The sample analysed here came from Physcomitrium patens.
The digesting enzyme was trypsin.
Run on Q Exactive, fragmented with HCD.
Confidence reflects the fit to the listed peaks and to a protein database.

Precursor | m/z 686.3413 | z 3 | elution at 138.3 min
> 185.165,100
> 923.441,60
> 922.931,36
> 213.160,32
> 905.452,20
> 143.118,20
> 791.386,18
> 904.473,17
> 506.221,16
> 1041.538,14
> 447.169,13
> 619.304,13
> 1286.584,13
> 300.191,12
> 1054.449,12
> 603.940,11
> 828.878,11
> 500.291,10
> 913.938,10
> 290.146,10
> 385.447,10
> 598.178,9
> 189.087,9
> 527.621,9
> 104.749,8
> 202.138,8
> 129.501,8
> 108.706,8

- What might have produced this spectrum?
  VLSTEEIDEHLTAISERD
Estimated probability: 0.99

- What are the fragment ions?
  290.146 y2; 506.221 y4; 619.304 y5; 791.386 y7; 904.473 y8; 1041.538 y9; 828.878 y14²⁺; 922.931 y16²⁺; 213.160 b2; 300.191 b3; 185.165 a2; 189.087 internal ST; 447.169 internal STEE; 923.441 y16²⁺ M+1

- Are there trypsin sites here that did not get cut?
  After R17; 1 in total.

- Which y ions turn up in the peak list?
  y2, y4, y5, y7, y8, y9, y14 and y16.